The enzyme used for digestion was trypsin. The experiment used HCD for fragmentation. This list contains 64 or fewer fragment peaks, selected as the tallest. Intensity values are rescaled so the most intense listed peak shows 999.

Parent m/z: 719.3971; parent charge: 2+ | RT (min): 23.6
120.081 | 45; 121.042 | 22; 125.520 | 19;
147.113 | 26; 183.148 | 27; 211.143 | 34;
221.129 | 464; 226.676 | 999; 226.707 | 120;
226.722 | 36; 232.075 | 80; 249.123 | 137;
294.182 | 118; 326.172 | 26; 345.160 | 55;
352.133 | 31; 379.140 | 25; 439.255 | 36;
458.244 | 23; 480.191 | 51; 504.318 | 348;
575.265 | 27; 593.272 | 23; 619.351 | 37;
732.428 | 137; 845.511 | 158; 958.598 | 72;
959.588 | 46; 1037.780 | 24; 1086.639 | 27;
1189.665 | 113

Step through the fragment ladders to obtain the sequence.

Precursor (2+) at m/z 719.3971: neutral mass 1436.780 Da.

The y ladder begins at 19.018 (water plus a proton) and is read from the C-terminus:
y1 147.113: +128.095 = K
y2 294.182: +147.069 = F
y4 504.318: +210.136 = maybe L/I + P; order not shown
y5 619.351: +115.033 = D
y6 732.428: +113.077 = L/I
y7 845.511: +113.083 = L/I
y8 958.598: +113.087 = L/I
y10 1189.665: +231.067 = maybe A + C(+57.02); order not shown
From the final y ion to the whole peptide (MH+): 248.12 = maybe F + T; order not shown

Starting from a proton (1.007), the b series reads from the N-terminus:
b2 249.123: +248.116 = maybe F + T; order not shown
b3 352.133: +103.010 = C
b4 480.191: +128.058 = Q
b5 593.272: +113.081 = L/I

What the steps support is <gap 248.116>CQLLLD<gap 210.136>FK; they leave the rest open. Leu and Ile weigh the same, so both are written L.

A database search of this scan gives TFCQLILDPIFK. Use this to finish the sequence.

Gap 248.116 -> TF (248.116)
Gap 210.136 -> PI (210.137)
Its calculated mass is 1436.774 Da, and the precursor gives 1436.780.

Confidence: near certain, 99%
Peak assignments: 120.081 (F immonium); 147.113 (y1); 183.148 (int(PI-CO)); 211.143 (int(PI)); 221.129 (a2); 232.075 (int(CQ)); 249.123 (b2); 294.182 (y2); 326.172 (int(LDP)); 345.160 (int(CQL)); 352.133 (b3); 439.255 (int(ILDP)); 458.244 (int(CQLI)); 480.191 (b4); 504.318 (y4); 575.265 (b5-H2O); 593.272 (b5); 619.351 (y5); 732.428 (y6); 845.511 (y7); 958.598 (y8); 1189.665 (y10)